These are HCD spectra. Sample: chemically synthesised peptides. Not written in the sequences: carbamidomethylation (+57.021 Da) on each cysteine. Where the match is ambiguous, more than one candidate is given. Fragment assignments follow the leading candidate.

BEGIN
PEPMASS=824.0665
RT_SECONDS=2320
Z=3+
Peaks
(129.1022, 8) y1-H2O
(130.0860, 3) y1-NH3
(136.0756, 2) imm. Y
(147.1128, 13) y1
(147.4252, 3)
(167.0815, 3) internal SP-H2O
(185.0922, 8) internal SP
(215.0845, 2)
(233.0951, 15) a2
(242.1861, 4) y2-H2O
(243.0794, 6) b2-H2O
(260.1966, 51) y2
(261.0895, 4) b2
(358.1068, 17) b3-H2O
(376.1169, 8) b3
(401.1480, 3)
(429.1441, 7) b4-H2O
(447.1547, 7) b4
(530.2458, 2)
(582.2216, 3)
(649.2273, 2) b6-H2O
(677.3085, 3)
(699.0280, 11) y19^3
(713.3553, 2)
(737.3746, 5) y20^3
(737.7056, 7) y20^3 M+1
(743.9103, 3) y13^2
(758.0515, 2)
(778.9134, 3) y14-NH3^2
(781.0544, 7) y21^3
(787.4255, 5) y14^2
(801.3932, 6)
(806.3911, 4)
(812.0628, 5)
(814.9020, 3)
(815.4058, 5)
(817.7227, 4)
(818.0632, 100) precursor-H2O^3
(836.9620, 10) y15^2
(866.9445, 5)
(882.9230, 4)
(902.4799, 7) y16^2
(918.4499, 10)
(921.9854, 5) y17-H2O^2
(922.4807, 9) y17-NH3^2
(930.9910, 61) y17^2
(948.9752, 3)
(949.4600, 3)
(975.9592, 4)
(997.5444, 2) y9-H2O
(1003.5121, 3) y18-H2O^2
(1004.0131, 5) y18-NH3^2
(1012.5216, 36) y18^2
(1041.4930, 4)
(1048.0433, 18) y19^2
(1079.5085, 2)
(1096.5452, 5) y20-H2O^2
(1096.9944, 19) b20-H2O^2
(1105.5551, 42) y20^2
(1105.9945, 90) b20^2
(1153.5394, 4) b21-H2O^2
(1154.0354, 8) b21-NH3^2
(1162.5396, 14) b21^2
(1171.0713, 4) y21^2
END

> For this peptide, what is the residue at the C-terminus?
It is lysine (K).

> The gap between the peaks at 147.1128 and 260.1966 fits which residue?
gap=113.0838; residue=leucine or isoleucine (L/I); residue mass=113.0841

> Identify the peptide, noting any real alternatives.
EMDAYGMVSPFARRPSVNSDLK
ID confidence: 99%
Runners-up: n/a